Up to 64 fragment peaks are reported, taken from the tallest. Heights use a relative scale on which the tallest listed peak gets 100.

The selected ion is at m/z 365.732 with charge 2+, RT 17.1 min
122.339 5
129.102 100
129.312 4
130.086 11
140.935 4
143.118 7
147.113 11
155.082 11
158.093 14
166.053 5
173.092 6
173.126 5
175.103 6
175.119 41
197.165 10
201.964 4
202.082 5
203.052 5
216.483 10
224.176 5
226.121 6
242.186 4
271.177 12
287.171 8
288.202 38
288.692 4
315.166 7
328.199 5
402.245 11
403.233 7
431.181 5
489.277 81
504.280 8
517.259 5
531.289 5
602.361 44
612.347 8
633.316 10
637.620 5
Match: KLSGGIR
Posterior probability: 0.99
Chemical formula: C31H59N11O9 | Backbone bonds with an ion: 5 of 6 | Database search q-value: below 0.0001 | Protein match: ATP synthase subunit alpha (atpA, B4F0E5) | Protein's organism: Proteus mirabilis | Neutral mass: 729.449 Da
Assigned peaks: 158.093 y1-NH3, 175.119 y1, 202.082 int(SGG), 224.176 b2-H2O, 242.186 b2, 271.177 y2-NH3, 288.202 y2, 315.166 int(LSGG), 328.199 y3-NH3, 402.245 y4, 489.277 y5, 602.361 y6

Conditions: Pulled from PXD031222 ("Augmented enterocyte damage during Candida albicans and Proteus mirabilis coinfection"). The study covers Candida albicans and Proteus mirabilis HI4320. Experimental condition: strain: HI4320; medium: KBM cell culture medium; treatment: none (unconditioned medium); time: 5 h. The sample was digested using trypsin. Spectra were acquired on Q Exactive HF.